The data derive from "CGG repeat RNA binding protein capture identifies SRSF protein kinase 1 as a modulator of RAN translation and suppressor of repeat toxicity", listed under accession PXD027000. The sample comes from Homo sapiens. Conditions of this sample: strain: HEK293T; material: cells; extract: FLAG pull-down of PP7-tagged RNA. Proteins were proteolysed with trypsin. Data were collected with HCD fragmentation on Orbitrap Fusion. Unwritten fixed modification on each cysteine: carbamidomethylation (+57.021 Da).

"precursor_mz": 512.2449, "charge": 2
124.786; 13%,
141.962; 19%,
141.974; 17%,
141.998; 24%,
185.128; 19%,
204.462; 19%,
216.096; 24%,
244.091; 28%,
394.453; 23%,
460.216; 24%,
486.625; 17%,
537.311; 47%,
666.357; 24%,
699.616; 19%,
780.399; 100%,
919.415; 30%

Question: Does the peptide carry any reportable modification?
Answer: Yes. On the peptide: a heavy SILAC label on K7 and a heavy SILAC label on R8.

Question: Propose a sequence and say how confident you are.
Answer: NENESEK(+8)R(+10), 0.99

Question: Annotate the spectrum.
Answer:
| m/z | ion |
|---|---|
| 185.128 | y1 |
| 216.096 | a2 |
| 244.091 | b2 |
| 537.311 | y4 |
| 666.357 | y5 |
| 780.399 | y6 |

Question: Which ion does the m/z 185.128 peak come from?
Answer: The ion observed at m/z 185.128 is y1. It represents the last residue (R), charge 1+.

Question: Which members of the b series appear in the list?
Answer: b2.

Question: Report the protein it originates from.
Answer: Eukaryotic translation initiation factor 1A, Y-chromosomal (EIF1AY, O14602), residues 17 to 24; it is shared, with other genes numbering 1.